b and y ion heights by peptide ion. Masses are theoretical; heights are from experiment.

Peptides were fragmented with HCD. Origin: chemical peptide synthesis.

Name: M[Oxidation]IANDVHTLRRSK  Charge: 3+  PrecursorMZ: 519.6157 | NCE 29
261.127 6.0 <b2>
332.164 3.3 <b3>
380.743 1.1 <y6++>
449.272 1.6 <y7++>
498.807 14.9 <y8++>
556.320 3.8 <y9++>
613.342 19.9 <y10++>
648.860 100.0 <y11++>
705.402 12.4 <y12++>

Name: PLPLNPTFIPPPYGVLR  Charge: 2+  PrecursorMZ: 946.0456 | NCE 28
175.119 1.7 <y1>
211.144 9.8 <b2>
288.203 0.5 <y2>
308.197 4.9 <b3>
421.281 6.2 <b4>
444.293 0.3 <y4>
449.761 1.2 <y8++>
535.324 20.3 <b5>
632.377 1.2 <b6>
678.887 2.5 <y12++>
704.409 1.0 <y6>
733.424 1.3 <b7>
735.909 2.5 <y13++>
801.462 4.1 <y7>
840.977 36.8 <y15++>
880.493 6.8 <b8>
897.519 3.9 <y16++>
898.515 100.0 <y8>
993.577 15.5 <b9>
1011.599 14.0 <y9>
1090.630 1.1 <b10>
1158.667 4.9 <y10>
1259.715 3.5 <y11>
1356.767 46.7 <y12>
1470.810 8.0 <y13>
1583.894 0.9 <y14>
1680.947 1.6 <y15>

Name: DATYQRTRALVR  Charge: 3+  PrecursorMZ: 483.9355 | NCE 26
175.119 66.8 <y1>
187.071 55.1 <b2>
288.119 26.1 <b3>
307.708 7.5 <y5++>
358.232 23.3 <y6++>
387.271 4.6 <y3>
436.283 8.7 <y7++>
458.309 31.4 <y4>
496.749 35.5 <b8++>
500.312 10.2 <y8++>
581.844 16.9 <y9++>
588.810 12.1 <b10++>
632.368 17.6 <y10++>
638.344 100.0 <b11++>

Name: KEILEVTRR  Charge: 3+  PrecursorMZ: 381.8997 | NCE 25
175.119 3.8 <y1>
216.638 0.3 <y3++>
258.145 0.7 <b2>
266.172 9.0 <y4++>
330.693 1.6 <y5++>
371.229 1.2 <b3>
387.235 10.5 <y6++>
432.268 1.2 <y3>
443.777 45.9 <y7++>
484.313 0.6 <b4>
485.290 0.7 <b8++>
508.298 100.0 <y8++>
531.336 0.8 <y4>
613.356 1.1 <b5>
660.379 0.6 <y5>
712.424 0.3 <b6>
773.463 0.5 <y6>

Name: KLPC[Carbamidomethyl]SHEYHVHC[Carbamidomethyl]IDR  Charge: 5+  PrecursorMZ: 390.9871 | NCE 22
175.119 22.5 <y1>
242.186 8.8 <b2>
282.134 57.6 <y4++>
290.146 78.8 <y2>
339.239 3.4 <b3>
350.663 22.5 <y5++>
362.184 1.8 <b6++>
367.175 44.6 <y8+++>
400.198 27.6 <y6++>
403.230 34.3 <y3>
410.189 2.6 <y9+++>
426.705 8.1 <b7++>
455.875 38.2 <y10+++>
463.556 13.4 <b11+++>
468.727 16.1 <y7++>
484.886 38.0 <y11+++>
516.899 3.9 <b12+++>
538.230 40.8 <y12+++>
550.259 17.4 <y8++>
563.261 39.0 <y4>
570.581 100.0 <y13+++>
576.766 9.3 <b9++>
614.780 14.5 <y9++>
626.301 11.6 <b10++>
683.309 3.7 <y10++>
694.830 2.6 <b11++>
700.320 11.1 <y5>
726.826 2.7 <y11++>
806.841 2.7 <y12++>